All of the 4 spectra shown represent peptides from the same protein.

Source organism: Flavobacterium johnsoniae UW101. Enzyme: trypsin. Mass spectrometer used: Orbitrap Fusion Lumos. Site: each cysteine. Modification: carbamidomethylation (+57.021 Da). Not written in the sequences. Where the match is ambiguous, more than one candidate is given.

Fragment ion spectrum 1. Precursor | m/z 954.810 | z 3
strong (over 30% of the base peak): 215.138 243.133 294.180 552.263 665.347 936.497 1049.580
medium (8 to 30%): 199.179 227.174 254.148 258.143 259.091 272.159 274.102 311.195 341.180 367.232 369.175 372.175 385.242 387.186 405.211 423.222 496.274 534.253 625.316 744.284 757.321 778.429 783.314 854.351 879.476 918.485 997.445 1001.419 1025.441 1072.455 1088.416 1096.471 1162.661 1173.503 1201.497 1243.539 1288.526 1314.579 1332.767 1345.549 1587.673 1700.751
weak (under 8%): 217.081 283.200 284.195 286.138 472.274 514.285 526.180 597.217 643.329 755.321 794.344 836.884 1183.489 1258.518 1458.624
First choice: IESGLNCGGHAFATDGLLLGTILEEFK
Certainty: 99%
Interpreted peaks: 294.18: y2, 423.22: y3, 552.26: y4, 665.35: y5, 778.43: y6, 879.48: y7, 936.50: y8, 1049.58: y9, 1162.66: y10, 1332.77: y12, 243.13: b2, 387.19: b4, 1025.44: b10, 1096.47: b11, 1243.54: b12, 1314.58: b13, 1587.67: b16, 794.34: b16(2+), 1700.75: b17, 405.21: y3-H2O, 534.25: y4-H2O, 918.49: y8-H2O, 369.18: b4-H2O, 757.32: b7-NH3, 215.14: a2, 997.45: a10, 199.18: int LL-CO, 217.08: int ES, 227.17: int LL, 254.15: int LGT-H2O, 258.14: int SGL, 259.09: int EE, 272.16: int LGT, 274.10: int ESG, 284.20: int GLL, 286.14: int DGL, 372.18: int LEE, 385.24: int LLGT

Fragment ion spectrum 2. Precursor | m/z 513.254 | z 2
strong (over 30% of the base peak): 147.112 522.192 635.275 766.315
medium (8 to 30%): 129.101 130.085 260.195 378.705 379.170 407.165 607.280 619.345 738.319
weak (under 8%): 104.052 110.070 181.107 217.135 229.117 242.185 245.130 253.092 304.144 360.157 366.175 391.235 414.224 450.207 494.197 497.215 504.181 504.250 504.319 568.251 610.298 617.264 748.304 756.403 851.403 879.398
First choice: (pyro)-QSAHDLMIK
Certainty: 99%
Interpreted peaks: 147.11: y1, 260.20: y2, 391.24: y3, 504.32: y4, 619.35: y5, 756.40: y6, 378.71: y6(2+), 414.22: y7(2+), 407.17: b4, 522.19: b5, 635.28: b6, 766.32: b7, 879.40: b8, 129.10: y1-H2O, 130.09: y1-NH3, 242.19: y2-H2O, 504.18: b5-H2O, 617.26: b6-H2O, 748.30: b7-H2O, 379.17: a4, 494.20: a5, 607.28: a6, 738.32: a7, 851.40: a8, 504.25: precursor-H2O(2+), 217.14: int LM-CO, 229.12: int DL, 245.13: int LM, 253.09: int HD, 360.16: int DLM, 366.18: int HDL, 497.22: int HDLM, 104.05: M immonium, 110.07: H immonium

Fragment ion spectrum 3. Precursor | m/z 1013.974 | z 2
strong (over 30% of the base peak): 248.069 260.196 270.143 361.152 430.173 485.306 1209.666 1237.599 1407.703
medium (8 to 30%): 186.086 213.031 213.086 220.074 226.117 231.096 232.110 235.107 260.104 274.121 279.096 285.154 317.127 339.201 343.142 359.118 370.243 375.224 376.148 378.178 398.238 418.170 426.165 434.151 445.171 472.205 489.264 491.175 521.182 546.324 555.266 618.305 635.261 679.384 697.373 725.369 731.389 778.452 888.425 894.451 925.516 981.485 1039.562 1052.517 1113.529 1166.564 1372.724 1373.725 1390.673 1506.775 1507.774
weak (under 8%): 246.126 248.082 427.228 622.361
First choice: SCLCVGLANASYLENDIK
Certainty: 99%
Interpreted peaks: 260.20: y2, 375.22: y3, 489.26: y4, 618.31: y5, 731.39: y6, 894.45: y7, 981.49: y8, 1052.52: y9, 1166.56: y10, 1237.60: y11, 1407.70: y13, 1506.78: y14, 248.07: b2, 361.15: b3, 521.18: b4, 1390.67: y13-NH3, 343.14: b3-H2O, 220.07: a2, 317.13: int CVG, 359.12: int END, 434.15: int CLC, 472.21: int LEND, 1507.77: y14 isotope
Another precursor seems to contribute: ETYDFYGINFVGHPQLK (2+), giving 231.10: b2, 485.31: y4, 622.36: y5, 679.38: y6, 778.45: y7, 925.52: y8, 1039.56: y9, 1209.67: y11, 1372.72: y12

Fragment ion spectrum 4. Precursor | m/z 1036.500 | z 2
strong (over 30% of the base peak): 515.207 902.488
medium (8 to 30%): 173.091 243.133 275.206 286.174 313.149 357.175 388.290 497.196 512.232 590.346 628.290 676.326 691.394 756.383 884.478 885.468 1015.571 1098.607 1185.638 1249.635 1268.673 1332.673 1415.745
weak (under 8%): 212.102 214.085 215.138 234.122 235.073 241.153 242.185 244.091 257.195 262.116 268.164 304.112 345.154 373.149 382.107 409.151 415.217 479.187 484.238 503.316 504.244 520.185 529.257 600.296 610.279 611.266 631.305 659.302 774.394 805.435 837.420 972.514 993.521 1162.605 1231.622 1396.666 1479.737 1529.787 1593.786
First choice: TALENFM(ox)SM(ox)LPNTSDIKK
Certainty: 99%
Interpreted peaks: 275.21: y2, 388.29: y3, 503.32: y4, 590.35: y5, 691.39: y6, 805.44: y7, 902.49: y8, 1015.57: y9, 1162.61: y10, 1249.64: y11, 1396.67: y12, 173.09: b2, 286.17: b3, 415.22: b4, 529.26: b5, 676.33: b6, 257.20: y2-H2O, 884.48: y8-H2O, 885.47: y8-NH3, 1098.61: y10-CH4SO, 1185.64: y11-CH4SO, 1231.62: y11-H2O, 1332.67: y12-CH4SO, 1479.74: y13-CH4SO, 1593.79: y14-CH4SO, 268.16: b3-H2O, 512.23: b5-NH3, 659.30: b6-NH3, 212.10: int PN, 215.14: int LE-CO, 234.12: int NF-CO, 235.07: int M(ox)S, 242.19: int IK, 243.13: int LE, 244.09: int EN, 262.12: int NF, 304.11: int TSD, 313.15: int PNT, 357.18: int LEN, 382.11: int M(ox)SM(ox), 409.15: int NFM(ox), 504.24: int LENF, 515.21: int PNTSD, 628.29: int PNTSDI

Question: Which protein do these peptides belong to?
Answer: Uncharacterized protein (Fjoh_0504, A5FMM2).

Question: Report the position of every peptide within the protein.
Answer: TALENFMSMLPNTSDIKK (100-117), IESGLNCGGHAFATDGLLLGTILEEFK (249-275), QSAHDLMIK (283-291), SCLCVGLANASYLENDIK (455-472).

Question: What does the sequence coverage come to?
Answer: 72 of 602 residues (12%).